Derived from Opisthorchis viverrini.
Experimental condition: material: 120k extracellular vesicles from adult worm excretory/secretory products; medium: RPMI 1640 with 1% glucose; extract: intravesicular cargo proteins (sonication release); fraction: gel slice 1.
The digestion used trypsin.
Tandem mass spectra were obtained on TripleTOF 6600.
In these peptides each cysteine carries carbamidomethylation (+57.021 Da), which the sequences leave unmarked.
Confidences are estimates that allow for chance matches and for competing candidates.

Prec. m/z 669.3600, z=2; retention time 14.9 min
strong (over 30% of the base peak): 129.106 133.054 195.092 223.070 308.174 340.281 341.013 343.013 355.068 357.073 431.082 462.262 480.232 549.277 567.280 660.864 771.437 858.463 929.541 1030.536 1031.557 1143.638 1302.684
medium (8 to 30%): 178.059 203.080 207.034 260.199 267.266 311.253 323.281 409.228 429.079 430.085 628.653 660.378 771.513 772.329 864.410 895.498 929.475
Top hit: GHLTASPGASAQLK (prob. 0.90)
PTMs: none | Formula: C57H96N18O19 | Calculated mass: 1336.7099 Da | Precursor mass error: -3.3 ppm | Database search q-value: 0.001 | Order taken from the database: G1-H2, P7-Q12, L13-K14
Annotation:
mz,ion
195.09,b_2
260.20,y_2
308.17,b_3
409.23,b_4
462.26,b_5-H2O
549.28,b_6-H2O
567.28,b_6
660.38,precursor-H2O++
660.86,precursor-NH3++
771.44,y_8
858.46,y_9
929.48,y_10
1030.54,y_11
1143.64,y_12